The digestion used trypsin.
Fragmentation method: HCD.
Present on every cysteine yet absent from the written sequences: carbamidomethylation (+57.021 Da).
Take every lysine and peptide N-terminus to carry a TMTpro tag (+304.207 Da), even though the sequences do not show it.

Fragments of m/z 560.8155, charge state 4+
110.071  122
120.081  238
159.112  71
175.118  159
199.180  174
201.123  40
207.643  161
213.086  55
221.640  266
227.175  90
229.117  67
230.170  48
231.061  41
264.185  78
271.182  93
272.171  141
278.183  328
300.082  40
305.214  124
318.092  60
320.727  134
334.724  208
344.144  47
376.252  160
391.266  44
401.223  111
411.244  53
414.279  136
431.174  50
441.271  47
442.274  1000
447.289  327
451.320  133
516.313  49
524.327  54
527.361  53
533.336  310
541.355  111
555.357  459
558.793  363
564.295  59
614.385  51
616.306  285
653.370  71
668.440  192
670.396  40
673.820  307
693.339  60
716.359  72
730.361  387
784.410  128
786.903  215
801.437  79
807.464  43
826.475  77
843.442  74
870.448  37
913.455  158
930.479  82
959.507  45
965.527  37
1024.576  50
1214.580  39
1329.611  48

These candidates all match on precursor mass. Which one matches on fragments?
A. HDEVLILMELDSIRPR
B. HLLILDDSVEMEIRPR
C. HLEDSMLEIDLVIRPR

Choice B (HLLILDDSVEMEIRPR). b and y ions matched in the spectrum: 7 for A, 21 for B and 9 for C.

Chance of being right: 0.99
Annotated peaks: H immonium 110.071, y1 175.118, internal LL-CO 199.180, internal LD-CO 201.123, b1^2+ 221.640, internal LL 227.175, internal LD 229.117, internal DD 231.061, y4^2+ 271.182, y2 272.171, b2^2+ 278.183, internal DDS-H2O 300.082, cleaved tag 305.214, internal DDS 318.092, b3^2+ 334.724, internal LDD 344.144, b4^2+ 391.266, y6^2+ 401.223, y3-NH3 411.244, a1 414.279, internal LDDS 431.174, b1 442.274, y4-NH3 524.327, a2 527.361, y4 541.355, b2 555.357, y9^2+ 558.793, y10^2+ 616.306, y5-NH3 653.370, b3 668.440, y5 670.396, y11^2+ 673.820, y12^2+ 730.361, y6-NH3 784.410, y13^2+ 786.903, y6 801.437, y14^2+ 843.442, y7-NH3 913.455, y7 930.479, y10-NH3 1214.580, y11-NH3 1329.611